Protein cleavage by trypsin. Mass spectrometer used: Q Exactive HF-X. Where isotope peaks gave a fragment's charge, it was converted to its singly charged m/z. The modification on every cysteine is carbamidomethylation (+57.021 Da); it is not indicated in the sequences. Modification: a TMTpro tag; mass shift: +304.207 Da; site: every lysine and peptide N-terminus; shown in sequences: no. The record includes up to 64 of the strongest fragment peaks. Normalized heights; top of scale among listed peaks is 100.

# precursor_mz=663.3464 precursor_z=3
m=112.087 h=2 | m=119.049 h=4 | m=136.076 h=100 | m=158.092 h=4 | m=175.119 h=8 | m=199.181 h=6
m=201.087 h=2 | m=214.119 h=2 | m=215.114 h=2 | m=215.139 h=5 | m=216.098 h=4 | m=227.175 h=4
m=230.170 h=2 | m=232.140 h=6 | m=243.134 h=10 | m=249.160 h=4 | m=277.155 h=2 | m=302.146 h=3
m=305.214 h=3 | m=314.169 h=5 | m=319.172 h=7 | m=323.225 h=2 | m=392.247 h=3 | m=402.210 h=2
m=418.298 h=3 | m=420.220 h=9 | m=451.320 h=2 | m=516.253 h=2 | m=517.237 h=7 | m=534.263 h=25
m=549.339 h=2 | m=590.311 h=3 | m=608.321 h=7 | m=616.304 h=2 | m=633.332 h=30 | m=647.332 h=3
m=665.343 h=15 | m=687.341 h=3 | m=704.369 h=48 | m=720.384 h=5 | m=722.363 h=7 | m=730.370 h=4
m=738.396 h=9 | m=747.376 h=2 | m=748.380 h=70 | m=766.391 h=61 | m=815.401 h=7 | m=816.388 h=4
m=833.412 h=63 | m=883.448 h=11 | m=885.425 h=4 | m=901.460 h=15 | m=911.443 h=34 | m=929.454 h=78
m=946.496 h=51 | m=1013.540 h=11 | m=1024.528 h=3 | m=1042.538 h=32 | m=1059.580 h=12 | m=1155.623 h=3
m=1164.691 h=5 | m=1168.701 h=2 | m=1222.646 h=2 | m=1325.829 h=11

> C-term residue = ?
R, arginine.

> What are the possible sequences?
{"SDTGTYIIEAVNTSGR": "99%"}

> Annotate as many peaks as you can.
175.119 -> y1+, 232.140 -> y2+, 319.172 -> y3+, 420.220 -> y4+, 534.263 -> y5+, 633.332 -> y6+, 704.369 -> y7+, 833.412 -> y8+, 946.496 -> y9+, 1059.580 -> y10+, 1222.646 -> y11+, 392.247 -> b1+, 608.321 -> b3+, 665.343 -> b4+, 766.391 -> b5+, 929.454 -> b6+, 1042.538 -> b7+, 1155.623 -> b8+, 158.092 -> y1-NH3+, 215.114 -> y2-NH3+, 302.146 -> y3-NH3+, 402.210 -> y4-H2O+, 516.253 -> y5-H2O+, 517.237 -> y5-NH3+, 616.304 -> y6-NH3+, 687.341 -> y7-NH3+, 815.401 -> y8-H2O+, 816.388 -> y8-NH3+, 590.311 -> b3-H2O+, 647.332 -> b4-H2O+, 748.380 -> b5-H2O+, 911.443 -> b6-H2O+, 1024.528 -> b7-H2O+, 738.396 -> a5+, 901.460 -> a6+, 199.181 -> internal II-CO, 201.087 -> internal EA, 214.119 -> internal VN, 215.139 -> internal IE-CO, 216.098 -> internal NT, 227.175 -> internal II, 243.134 -> internal IE, 249.160 -> internal YI-CO, 277.155 -> internal YI, 314.169 -> internal IEA, 112.087 -> immonium R-NH3, 136.076 -> immonium Y, 305.214 -> cleaved tag

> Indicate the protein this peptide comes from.
Titin (TTN, A0A9F5I8Y1), residues 13048 to 13063.